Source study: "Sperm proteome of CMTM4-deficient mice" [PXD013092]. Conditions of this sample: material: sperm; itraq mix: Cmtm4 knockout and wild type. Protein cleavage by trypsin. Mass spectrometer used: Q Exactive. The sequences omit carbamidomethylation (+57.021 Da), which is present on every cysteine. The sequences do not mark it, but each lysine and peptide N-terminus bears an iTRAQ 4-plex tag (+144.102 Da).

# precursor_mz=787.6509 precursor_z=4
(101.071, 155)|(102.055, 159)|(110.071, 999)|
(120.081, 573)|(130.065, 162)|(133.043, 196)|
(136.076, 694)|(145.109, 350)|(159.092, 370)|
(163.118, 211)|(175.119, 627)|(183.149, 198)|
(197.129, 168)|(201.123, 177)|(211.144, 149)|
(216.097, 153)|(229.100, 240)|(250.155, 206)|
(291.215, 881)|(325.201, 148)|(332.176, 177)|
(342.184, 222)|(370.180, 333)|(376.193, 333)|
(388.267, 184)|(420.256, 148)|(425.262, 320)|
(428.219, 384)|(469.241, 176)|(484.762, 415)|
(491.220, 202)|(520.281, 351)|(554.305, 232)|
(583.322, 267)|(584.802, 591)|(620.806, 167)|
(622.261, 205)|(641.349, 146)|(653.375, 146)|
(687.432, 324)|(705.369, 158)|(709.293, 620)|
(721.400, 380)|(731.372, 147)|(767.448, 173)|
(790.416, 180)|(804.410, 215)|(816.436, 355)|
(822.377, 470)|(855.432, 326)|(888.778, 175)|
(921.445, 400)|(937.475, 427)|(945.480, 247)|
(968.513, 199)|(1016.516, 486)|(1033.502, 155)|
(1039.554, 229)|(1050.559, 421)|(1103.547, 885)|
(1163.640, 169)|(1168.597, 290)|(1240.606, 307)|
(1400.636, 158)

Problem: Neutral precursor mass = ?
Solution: Evaluating 4 × (m/z − 1.00728) gives 3146.574 Da.

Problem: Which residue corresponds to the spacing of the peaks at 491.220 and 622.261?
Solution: A difference of 131.041 is observed; it matches methionine (M), residue mass 131.040.

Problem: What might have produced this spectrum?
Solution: TLHETELAELQSQISDTSVVLSMDNSR (0.90)

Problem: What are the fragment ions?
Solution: 110.071 (H immonium) | 175.119 (y1) | 709.293 (y6) | 584.802 (b9++) | 822.377 (y7) | 484.762 (b7++) | 921.445 (y8) | 428.219 (b6++) | 520.281 (b8++) | 145.109 (cleaved tag) | 376.193 (y3) | 855.432 (b6) | 1168.597 (b9) | 1039.554 (b8) | 804.410 (b13-NH3++) | 622.261 (y5) | 491.220 (y4) | 968.513 (b7) | 102.055 (E immonium) | 705.369 (b11++) | 101.071 (Q immonium) | 641.349 (b10++)

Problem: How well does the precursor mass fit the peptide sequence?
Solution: Theoretical m/z 787.6454; mass error +7.0 ppm.